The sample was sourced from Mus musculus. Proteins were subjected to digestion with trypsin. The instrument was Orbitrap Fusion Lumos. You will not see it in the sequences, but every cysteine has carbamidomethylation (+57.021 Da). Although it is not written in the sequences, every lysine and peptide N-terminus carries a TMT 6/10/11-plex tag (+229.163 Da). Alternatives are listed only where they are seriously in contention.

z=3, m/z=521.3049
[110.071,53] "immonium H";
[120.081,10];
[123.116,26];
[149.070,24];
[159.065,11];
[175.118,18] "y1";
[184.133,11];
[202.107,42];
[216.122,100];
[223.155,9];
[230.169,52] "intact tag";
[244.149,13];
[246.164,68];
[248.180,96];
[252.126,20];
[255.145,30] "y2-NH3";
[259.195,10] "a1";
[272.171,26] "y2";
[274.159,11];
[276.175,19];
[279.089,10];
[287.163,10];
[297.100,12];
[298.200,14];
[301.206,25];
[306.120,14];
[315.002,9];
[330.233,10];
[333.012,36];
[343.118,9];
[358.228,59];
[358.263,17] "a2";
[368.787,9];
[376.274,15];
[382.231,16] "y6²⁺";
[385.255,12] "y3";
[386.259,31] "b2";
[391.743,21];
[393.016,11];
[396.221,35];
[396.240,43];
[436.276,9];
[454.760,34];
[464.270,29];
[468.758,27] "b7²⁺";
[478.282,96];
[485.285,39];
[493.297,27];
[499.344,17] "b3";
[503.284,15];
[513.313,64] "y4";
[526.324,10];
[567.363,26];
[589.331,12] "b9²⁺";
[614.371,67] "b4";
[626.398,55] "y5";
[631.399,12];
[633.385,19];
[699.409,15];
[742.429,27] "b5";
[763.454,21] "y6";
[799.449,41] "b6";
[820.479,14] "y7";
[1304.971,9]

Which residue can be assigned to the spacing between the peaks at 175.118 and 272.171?
The match is proline (P): gap 97.053, residue mass 97.053.

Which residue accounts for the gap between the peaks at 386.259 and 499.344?
The two peaks differ by 113.085; this matches leucine or isoleucine (L/I), residue mass 113.084.

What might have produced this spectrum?
1) GVLDQGHIQLPR	high

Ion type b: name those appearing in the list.
b2, b3, b4, b5, b6, b7 and b9.

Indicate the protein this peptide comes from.
Trinucleotide repeat-containing gene 6C protein (Tnrc6c, Q3UHC0), residues 425 to 436.

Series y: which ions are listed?
y1, y2, y3, y4, y5, y6 and y7.